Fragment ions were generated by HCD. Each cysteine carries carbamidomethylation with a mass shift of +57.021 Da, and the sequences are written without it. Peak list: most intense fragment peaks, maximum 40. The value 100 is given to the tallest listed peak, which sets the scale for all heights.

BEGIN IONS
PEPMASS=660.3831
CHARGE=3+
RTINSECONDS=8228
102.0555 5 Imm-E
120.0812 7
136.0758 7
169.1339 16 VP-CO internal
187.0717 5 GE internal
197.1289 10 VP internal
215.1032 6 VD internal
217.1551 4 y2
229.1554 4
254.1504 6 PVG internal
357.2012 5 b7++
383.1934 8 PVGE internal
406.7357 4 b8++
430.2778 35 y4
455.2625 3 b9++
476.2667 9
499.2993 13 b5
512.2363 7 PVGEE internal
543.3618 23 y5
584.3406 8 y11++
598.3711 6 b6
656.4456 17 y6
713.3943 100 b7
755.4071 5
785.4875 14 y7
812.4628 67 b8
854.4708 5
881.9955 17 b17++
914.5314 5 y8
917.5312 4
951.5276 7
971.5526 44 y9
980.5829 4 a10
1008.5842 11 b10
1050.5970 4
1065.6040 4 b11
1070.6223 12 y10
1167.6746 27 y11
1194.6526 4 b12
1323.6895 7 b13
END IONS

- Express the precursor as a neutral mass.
  Computed: 1978.127 Da. Method: (m/z − 1.00728) × 3.

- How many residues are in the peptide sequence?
  19 residues long.

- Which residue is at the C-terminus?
  Residue: valine (V).

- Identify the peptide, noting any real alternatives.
  RTGAIVDVPVGEELLGRVV
How sure: confident

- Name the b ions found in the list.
  b5, b6, b7, b8, b9, b10, b11, b12, b13 and b17.